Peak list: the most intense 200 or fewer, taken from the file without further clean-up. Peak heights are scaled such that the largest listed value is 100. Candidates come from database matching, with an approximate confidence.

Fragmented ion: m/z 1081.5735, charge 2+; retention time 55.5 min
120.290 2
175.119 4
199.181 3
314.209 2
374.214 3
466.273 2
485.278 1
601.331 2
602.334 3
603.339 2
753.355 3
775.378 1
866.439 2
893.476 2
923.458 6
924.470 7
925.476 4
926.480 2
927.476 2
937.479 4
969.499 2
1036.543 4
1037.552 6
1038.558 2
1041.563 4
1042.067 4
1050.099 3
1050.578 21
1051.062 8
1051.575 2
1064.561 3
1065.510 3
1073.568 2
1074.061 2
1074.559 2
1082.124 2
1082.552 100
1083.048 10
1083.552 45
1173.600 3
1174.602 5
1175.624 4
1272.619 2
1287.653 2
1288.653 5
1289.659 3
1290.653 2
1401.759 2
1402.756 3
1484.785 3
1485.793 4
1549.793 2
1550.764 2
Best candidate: ILSSTLM[Oxidation]LNHLGLNEYATR
Confidence: fairly confident
Theoretical neutral mass: 2161.1201 Da; Explained intensity: 9%; Source protein: Isocitrate dehydrogenase [NAD] subunit 1, mitochondrial (IDH1, P28834); Precursor neutral mass: 2161.132 Da; Stretches of unproven order: I1-S3, S4-L8, N14-T18
Annotated peaks:
175.119 y1
199.181 a2
314.209 b3
753.355 y6
866.439 y7
923.458 y8
1036.543 y9
1173.600 y10
1287.653 y11

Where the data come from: The sample was prepared from Saccharomyces cerevisiae. Conditions of this sample: material: mitochondria; genotype: fmp40 deletion; method: Orbitrap Exploris 480, DDA positive mode. Cleavage enzyme: trypsin. Spectra were acquired by HCD fragmentation.